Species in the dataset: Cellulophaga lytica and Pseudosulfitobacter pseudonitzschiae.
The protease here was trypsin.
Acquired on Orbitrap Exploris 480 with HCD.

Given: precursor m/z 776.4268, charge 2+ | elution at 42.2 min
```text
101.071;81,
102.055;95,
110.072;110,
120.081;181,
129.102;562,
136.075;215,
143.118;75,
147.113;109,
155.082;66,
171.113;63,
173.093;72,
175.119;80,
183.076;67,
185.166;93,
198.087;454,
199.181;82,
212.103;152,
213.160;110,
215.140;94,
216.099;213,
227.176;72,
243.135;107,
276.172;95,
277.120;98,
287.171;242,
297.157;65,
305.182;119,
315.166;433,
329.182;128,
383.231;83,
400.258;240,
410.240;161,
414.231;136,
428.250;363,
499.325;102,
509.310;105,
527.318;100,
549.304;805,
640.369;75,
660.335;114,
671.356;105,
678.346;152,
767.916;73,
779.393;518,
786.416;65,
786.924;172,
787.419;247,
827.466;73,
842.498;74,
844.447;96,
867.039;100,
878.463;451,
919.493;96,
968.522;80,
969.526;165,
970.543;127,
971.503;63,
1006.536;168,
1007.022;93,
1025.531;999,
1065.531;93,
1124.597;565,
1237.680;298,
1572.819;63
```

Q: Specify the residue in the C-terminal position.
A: Residue: lysine (K).

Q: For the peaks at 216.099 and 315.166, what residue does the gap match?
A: A gap of 99.067 fits valine (V), residue mass 99.068.

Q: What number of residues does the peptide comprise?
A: 15 residues in total.

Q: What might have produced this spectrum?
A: GSAVLVFVTEPFSAK - very strong

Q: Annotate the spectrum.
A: 102.055 -> imm(E); 120.081 -> imm(F); 129.102 -> y1-H2O; 143.118 -> internal AV-CO; 147.113 -> y1; 171.113 -> internal AV; 185.166 -> internal VL-CO; 198.087 -> b3-H2O; 213.160 -> internal VL; 216.099 -> b3; 287.171 -> y3-H2O; 297.157 -> b4-H2O; 305.182 -> y3; 315.166 -> b4; 400.258 -> a5; 410.240 -> b5-H2O; 428.250 -> b5; 499.325 -> a6; 509.310 -> b6-H2O; 527.318 -> b6; 549.304 -> y5; 660.335 -> y6-H2O; 678.346 -> y6; 767.916 -> prec-NH3 2+; 779.393 -> y7; 878.463 -> y8; 1025.531 -> y9; 1124.597 -> y10; 1237.680 -> y11

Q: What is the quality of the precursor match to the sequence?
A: theoretical_mz=776.4245; error=+3.0 ppm.